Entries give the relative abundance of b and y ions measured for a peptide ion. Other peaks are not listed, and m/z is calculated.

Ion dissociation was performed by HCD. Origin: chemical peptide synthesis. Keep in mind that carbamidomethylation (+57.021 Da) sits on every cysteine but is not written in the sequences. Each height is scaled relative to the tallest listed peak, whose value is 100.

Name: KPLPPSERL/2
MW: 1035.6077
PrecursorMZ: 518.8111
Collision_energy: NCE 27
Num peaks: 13
226.155 12 b2
288.203 2 y2
339.239 33 b3
349.695 45 y6++
406.237 2 y7++
436.292 2 b4
453.264 3 b8++
454.764 15 y8++
601.330 12 y5
698.383 100 y6
749.419 1 b7
811.467 28 y7
908.520 47 y8

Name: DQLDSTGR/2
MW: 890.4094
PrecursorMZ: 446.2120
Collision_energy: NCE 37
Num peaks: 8
175.119 28 y1
232.140 13 y2
244.093 60 b2
333.188 11 y3
357.177 3 b3
420.220 100 y4
535.247 91 y5
648.331 91 y6

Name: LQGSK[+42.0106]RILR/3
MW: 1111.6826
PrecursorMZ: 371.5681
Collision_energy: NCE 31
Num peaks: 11
175.119 26 y1
242.150 5 b2
279.198 2 y4++
288.203 8 y2
364.250 2 y5++
401.287 11 y3
407.767 5 y6++
413.251 1 b7++
436.277 100 y7++
500.307 67 y8++
825.494 3 b7

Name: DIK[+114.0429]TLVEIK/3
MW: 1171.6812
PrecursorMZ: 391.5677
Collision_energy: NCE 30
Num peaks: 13
147.113 49 y1
229.118 62 b2
236.132 4 b3++
244.658 4 y4++
260.197 89 y2
389.239 41 y3
471.256 14 b3
472.792 11 y7++
488.308 100 y4
572.304 11 b4
601.392 34 y5
685.388 8 b5
702.440 41 y6

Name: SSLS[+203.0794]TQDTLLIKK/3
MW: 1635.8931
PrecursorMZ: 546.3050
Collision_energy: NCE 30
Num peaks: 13
147.113 39 y1
175.071 49 b2
275.208 100 y2
288.155 36 b3
388.292 46 y3
479.800 8 y8++
501.376 40 y4
530.324 33 y9++
614.460 17 y5
715.508 47 y6
830.535 64 y7
958.593 61 y8
1059.641 96 y9

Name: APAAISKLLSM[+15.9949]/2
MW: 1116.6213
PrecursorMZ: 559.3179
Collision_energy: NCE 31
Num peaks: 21
166.053 44 y1
169.097 60 b2
240.134 68 b3
253.085 44 y2
311.171 47 b4
366.169 8 y3
404.236 2 y7++
424.255 17 b5
479.253 8 y4
511.287 2 b6
523.799 100 y10++
607.348 13 y5
639.382 3 b7
694.380 73 y6
752.466 8 b8
807.464 50 y7
865.551 15 b9
878.502 48 y8
949.539 51 y9
952.583 8 b10
1046.591 2 y10

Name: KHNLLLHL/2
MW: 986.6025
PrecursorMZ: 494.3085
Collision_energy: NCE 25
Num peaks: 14
132.102 2 y1
266.161 8 b2
269.161 21 y2
380.204 1 b3
382.245 5 y3
428.761 47 b7++
430.261 100 y7++
493.288 2 b4
495.329 4 y4
606.372 3 b5
608.413 3 y5
719.456 9 b6
722.456 13 y6
859.515 13 y7

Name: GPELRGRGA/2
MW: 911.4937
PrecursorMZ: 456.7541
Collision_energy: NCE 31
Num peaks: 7
155.081 33 b2
284.124 27 b3
315.196 100 y6++
360.199 33 y4
383.720 33 b7++
428.243 13 y8++
553.309 7 b5

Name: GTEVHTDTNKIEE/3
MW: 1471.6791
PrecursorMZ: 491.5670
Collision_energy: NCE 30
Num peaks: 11
148.060 100 y1
159.076 37 b2
277.103 17 y2
390.187 7 y3
543.757 42 y9++
593.291 24 y10++
632.325 12 y5
657.812 45 y11++
733.373 11 y6
848.400 7 y7
949.447 20 y8

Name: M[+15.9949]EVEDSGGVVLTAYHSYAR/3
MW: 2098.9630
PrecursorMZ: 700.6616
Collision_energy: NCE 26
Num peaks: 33
175.119 3 y1
246.156 2 y2
277.085 57 b2
317.159 3 y5++
376.154 62 b3
398.690 3 y6++
409.219 3 y3
434.209 2 y7++
484.733 8 y8++
496.251 14 y4
505.196 8 b4
541.275 10 y9++
590.809 17 y10++
620.223 5 b5
633.310 18 y5
640.343 4 y11++
668.854 9 y12++
697.365 21 y13++
707.255 2 b6
740.881 31 y14++
796.374 21 y6
798.394 42 y15++
821.298 4 b8
862.916 100 y16++
867.411 21 y7
912.450 69 y17++
920.367 9 b9
968.458 41 y8
976.971 9 y18++
1019.435 5 b10
1081.542 31 y9
1180.611 18 y10
1336.701 2 y12

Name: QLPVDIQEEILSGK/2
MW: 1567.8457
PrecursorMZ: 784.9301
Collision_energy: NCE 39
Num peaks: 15
147.113 31 y1
204.134 54 y2
242.150 42 b2
291.166 100 y3
339.203 12 b3
404.250 67 y4
517.334 35 y5
553.298 35 b5
646.377 23 y6
775.420 25 y7
903.478 19 y8
1016.562 15 y9
1131.589 29 y10
1230.658 8 y11
1327.710 17 y12

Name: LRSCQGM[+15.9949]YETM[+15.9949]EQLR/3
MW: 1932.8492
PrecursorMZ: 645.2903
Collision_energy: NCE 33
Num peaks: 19
175.119 27 y1
270.192 7 b2
288.203 14 y2
323.160 4 b5++
351.671 20 b6++
397.197 11 y6++
416.262 22 y3
425.189 16 b7++
517.255 16 b4
545.304 37 y4
645.314 100 b5
692.340 30 y5
702.335 77 b6
793.387 79 y6
849.371 71 b7
922.430 39 y7
1012.434 15 b8
1085.493 32 y8
1141.476 5 b9

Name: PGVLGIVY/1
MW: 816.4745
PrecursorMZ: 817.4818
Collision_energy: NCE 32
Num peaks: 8
155.081 23 b2
254.150 76 b3
281.150 8 y2
367.234 36 b4
424.255 100 b5
537.340 71 b6
564.339 2 y5
636.408 28 b7